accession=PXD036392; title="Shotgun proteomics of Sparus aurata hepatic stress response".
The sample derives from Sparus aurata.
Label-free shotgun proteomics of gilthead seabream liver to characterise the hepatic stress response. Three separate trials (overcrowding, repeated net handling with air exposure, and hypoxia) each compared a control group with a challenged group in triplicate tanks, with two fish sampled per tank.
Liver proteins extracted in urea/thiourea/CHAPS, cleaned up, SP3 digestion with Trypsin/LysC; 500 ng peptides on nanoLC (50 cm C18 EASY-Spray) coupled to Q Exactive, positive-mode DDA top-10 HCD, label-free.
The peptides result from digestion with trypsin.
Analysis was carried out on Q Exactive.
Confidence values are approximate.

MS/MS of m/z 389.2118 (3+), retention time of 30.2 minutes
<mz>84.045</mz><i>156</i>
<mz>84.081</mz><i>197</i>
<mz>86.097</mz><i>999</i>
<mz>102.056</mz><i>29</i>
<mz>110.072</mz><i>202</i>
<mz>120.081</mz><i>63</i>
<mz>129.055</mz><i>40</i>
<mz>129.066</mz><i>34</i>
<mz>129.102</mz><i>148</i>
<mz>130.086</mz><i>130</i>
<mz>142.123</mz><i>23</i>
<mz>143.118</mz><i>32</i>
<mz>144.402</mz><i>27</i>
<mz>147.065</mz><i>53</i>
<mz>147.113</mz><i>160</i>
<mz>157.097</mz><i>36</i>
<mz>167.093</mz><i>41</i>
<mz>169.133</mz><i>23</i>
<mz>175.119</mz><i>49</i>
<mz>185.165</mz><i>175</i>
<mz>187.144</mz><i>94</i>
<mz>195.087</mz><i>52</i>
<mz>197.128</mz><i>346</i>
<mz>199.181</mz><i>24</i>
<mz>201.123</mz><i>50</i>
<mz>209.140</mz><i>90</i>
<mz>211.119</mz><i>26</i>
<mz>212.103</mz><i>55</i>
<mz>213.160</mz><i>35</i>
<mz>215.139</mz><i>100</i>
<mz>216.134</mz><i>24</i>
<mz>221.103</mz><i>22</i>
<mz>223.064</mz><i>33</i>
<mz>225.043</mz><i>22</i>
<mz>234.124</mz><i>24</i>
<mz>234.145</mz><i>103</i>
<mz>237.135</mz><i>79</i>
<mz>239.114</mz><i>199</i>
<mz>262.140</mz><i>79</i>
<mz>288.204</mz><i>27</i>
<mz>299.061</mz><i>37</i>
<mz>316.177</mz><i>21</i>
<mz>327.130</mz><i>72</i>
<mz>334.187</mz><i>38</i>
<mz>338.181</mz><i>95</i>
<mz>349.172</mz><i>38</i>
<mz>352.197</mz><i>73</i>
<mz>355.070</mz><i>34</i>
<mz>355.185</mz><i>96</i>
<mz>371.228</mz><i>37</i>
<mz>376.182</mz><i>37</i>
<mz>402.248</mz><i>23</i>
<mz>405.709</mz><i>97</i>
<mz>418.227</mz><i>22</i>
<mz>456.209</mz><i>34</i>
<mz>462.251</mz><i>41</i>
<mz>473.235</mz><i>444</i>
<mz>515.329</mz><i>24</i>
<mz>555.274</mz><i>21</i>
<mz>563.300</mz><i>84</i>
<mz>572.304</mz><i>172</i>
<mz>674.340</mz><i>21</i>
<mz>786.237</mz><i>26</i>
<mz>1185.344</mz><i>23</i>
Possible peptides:
- ELLTHVPNDK | secure, 99%
Formula: C51H84N14O17; Precursor error: -0.3 ppm; Intensity explained: 75%; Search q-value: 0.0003; Species: Sparus aurata
Peaks accounted for:
86.097,imm. L/I
473.235,y4
197.128,int VP
110.072,imm. H
239.114,int TH
84.081,imm. K-NH3
572.304,y5
147.113,y1
84.045,imm. E-H2O
129.102,y1-H2O
130.086,y1-NH3
215.139,a2
405.709,y7^2+
355.185,y6^2+
338.181,int THV
209.140,int HV-CO
237.135,int HV
262.140,y2
352.197,int LTH
327.130,int PND
212.103,int PN
462.251,y8^2+
334.187,int HVP
376.182,y3
456.209,y4-NH3
102.056,a1
211.119,int TH-CO
169.133,int VP-CO
221.103,int TH-H2O
555.274,y5-NH3